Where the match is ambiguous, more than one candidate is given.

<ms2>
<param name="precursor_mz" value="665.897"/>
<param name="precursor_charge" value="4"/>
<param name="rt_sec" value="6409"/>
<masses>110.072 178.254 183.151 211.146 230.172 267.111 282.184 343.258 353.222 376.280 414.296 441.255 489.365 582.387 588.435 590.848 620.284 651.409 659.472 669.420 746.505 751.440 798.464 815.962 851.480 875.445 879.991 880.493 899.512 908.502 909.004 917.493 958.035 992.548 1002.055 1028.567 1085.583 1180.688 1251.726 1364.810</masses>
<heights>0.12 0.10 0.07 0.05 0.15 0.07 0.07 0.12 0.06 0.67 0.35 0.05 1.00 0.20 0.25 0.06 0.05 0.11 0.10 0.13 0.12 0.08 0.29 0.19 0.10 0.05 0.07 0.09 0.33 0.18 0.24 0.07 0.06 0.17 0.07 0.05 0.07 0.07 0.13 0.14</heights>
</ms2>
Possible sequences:
  (tmt)-LAPASETPLAALHEAGGVSAVLK(tmt): 0.99
PTMs: a TMT 6/10/11-plex tag on the N-terminus and a TMT 6/10/11-plex tag on K23
Molecular formula: C114[13C]8H204N28[15N]2O35
Calculated mass: 2659.5314 Da
Explained intensity: 91%
Bonds covered: 19 of 22
Protein: Dihydroxy-acid dehydratase (ilvD, B8FU95)
Protein positions: 303-325
Species: Desulfitobacterium hafniense
Neutral mass: 2659.559 Da
Residues the ladder does not order: P3-A4, P8-A10
What each peak is:
mz,ion
376.280,y(1)
489.365,y(2)
588.435,y(3)
659.472,y(4)
746.505,y(5)
343.258,b(1)
414.296,b(2)
582.387,b(4)
669.420,b(5)
798.464,b(6)
899.512,b(7)
1180.688,b(10)
1251.726,b(11)
1364.810,b(12)
751.440,b(13)++
815.962,b(14)++
851.480,b(15)++
879.991,b(16)++
908.502,b(17)++
958.035,b(18)++
651.409,b(5)-H2O
992.548,b(19)-H2O++
183.151,internal-PL-CO
211.146,internal-PL
267.111,internal-HE
282.184,internal-PLA
353.222,internal-PLAA
110.072,Imm-H
230.172,tag ion
880.493,b(16)++ isotope
909.004,b(17)++ isotope

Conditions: The sample was sourced from Desulfitobacterium hafniense DCB-2. Experimental condition: strain: DCB-2; material: cells; extract: OFF-Gel peptide fraction; fraction: 05. Proteins were proteolysed with trypsin. The mass spectrometer used was Orbitrap Fusion Lumos, with HCD as the fragmentation method.